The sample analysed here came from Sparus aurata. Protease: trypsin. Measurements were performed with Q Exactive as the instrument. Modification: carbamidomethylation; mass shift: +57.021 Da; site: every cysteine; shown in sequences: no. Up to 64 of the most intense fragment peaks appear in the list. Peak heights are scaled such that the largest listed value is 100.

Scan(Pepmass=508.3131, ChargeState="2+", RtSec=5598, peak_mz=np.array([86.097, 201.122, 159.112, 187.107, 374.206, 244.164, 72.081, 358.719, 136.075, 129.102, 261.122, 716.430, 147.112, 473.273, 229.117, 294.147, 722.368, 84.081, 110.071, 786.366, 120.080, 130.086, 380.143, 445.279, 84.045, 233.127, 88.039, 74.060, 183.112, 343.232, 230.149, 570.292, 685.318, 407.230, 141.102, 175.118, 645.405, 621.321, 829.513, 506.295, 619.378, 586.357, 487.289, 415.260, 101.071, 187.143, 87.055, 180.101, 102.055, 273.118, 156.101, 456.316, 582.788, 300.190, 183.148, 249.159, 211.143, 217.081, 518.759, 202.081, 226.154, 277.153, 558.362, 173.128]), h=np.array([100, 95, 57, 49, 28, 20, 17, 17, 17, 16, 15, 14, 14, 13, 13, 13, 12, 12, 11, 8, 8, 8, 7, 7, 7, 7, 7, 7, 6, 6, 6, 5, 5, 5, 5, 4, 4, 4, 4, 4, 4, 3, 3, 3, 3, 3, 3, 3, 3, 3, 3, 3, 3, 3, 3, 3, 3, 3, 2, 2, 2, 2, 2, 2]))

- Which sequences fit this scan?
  {"SVLPYLVPK": "99%"}

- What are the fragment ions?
  m/z 147.112: y1
m/z 244.164: y2
m/z 343.232: y3
m/z 456.316: y4
m/z 619.378: y5
m/z 716.430: y6
m/z 358.719: y6^2+
m/z 829.513: y7
m/z 415.260: y7^2+
m/z 187.107: b2
m/z 300.190: b3
m/z 129.102: y1-18
m/z 130.086: y1-17
m/z 226.154: y2-18
m/z 159.112: a2
m/z 183.148: internal-LP-28
m/z 211.143: internal-LP
m/z 233.127: internal-PY-28
m/z 249.159: internal-YL-28
m/z 261.122: internal-PY
m/z 277.153: internal-YL
m/z 374.206: internal-LPY
m/z 473.273: internal-VLPY
m/z 487.289: internal-LPYL
m/z 72.081: immonium V
m/z 84.081: immonium K-17
m/z 86.097: immonium L/I
m/z 136.075: immonium Y